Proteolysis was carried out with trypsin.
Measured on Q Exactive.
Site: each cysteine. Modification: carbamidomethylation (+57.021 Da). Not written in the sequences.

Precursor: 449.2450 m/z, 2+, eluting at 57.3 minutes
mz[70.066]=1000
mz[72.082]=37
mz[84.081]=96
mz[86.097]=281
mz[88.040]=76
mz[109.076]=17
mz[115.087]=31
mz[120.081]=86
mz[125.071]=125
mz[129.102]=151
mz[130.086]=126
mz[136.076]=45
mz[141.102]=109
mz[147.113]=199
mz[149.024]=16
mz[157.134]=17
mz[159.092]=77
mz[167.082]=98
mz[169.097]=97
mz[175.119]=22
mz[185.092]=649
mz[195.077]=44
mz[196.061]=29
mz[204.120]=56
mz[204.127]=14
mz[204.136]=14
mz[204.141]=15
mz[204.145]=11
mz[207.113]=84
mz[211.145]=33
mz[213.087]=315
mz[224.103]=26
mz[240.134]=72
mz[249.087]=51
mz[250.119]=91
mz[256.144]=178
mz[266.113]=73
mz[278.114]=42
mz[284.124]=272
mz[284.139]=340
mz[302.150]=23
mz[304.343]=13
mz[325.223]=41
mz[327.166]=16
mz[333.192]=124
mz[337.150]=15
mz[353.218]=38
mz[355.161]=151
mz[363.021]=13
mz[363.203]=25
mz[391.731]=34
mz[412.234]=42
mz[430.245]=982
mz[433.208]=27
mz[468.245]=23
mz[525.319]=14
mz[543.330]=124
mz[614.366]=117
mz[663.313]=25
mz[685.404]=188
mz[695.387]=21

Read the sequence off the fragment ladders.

For the precursor at m/z 449.2450 in charge state 2+, the neutral mass is 896.475 Da.

y ladder, starting at 19.018 for water plus a proton, read from the C-terminus:
y1 147.113: +128.095 = K
y2 333.192: +186.079 = W
y3 430.245: +97.053 = P
y4 543.330: +113.085 = L/I
y5 614.366: +71.036 = A
y6 685.404: +71.038 = A
Beyond the last y ion, up to the whole peptide (MH+): 212.08 = a gap that may be D + P (this step gives no order)

b ions in order from the N-terminus, measured from a proton (1.007):
b2 213.087: +212.080 = a gap that may be D + P (this step gives no order)
b3 284.124: +71.037 = A
b4 355.161: +71.037 = A
b5 468.245: +113.084 = L/I
From the final b ion to the full peptide (MH+, water subtracted): 411.23 = an unresolved gap

So far the sequence reads <212.080>AALPWK, with masses in place of the unread parts. L stands for leucine or isoleucine, which have the same mass.

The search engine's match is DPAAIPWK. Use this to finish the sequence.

DP accounts for the 212.080 gap (calc. 212.080).
Its calculated mass is 896.476 Da, and the precursor gives 896.475.

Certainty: 99%
Assignments: 70.066 imm(P), 84.081 imm(K-17), 86.097 imm(L/I), 88.040 a(1), 129.102 y(1)-18, 130.086 y(1)-17, 141.102 PA-28 internal, 147.113 y(1), 159.092 imm(W), 169.097 PA internal, 185.092 a(2), 195.077 b(2)-18, 211.145 IP internal, 213.087 b(2), 240.134 PAA internal, 256.144 PW-28 internal, 266.113 b(3)-18, 284.124 b(3), 284.139 PW internal, 327.166 a(4), 333.192 y(2), 337.150 b(4)-18, 353.218 PAAI internal, 355.161 b(4), 391.731 y(7)^2, 412.234 y(3)-18, 430.245 y(3), 468.245 b(5), 525.319 y(4)-18, 543.330 y(4), 614.366 y(5), 685.404 y(6)